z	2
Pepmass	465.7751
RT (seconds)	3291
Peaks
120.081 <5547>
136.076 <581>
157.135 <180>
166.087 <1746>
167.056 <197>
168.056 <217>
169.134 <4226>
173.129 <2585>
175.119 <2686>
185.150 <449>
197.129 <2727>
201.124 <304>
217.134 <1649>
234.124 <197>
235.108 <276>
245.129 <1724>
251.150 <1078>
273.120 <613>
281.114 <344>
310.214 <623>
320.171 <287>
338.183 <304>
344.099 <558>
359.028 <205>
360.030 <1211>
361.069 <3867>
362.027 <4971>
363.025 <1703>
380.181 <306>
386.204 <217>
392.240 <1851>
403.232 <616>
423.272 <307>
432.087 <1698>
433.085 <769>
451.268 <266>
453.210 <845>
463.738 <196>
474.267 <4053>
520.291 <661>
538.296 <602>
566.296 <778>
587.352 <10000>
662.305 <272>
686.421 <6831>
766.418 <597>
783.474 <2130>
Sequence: FPVLALDR - 99%
Modified residues: none
Molecular formula: C44H71N11O11
Error: +2.4 ppm
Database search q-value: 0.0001
Species: Brucella abortus
Neutral mass: 929.536 Da
Order not shown by the fragments: L6-D7
Explained peaks: 587.352 -> y(5), 686.421 -> y(6), 120.081 -> imm(F), 169.134 -> internal PV-CO, 474.267 -> y(4), 197.129 -> internal PV, 175.119 -> y(1), 783.474 -> y(7), 392.240 -> y(7)++, 245.129 -> b(2), 217.134 -> a(2), 310.214 -> internal PVL, 403.232 -> y(3), 273.120 -> y(2)-NH3, 386.204 -> y(3)-NH3

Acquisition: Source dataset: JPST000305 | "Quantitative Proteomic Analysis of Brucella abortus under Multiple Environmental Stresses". The sample derives from Brucella abortus. For digestion, trypsin was used. Acquired on Q Exactive.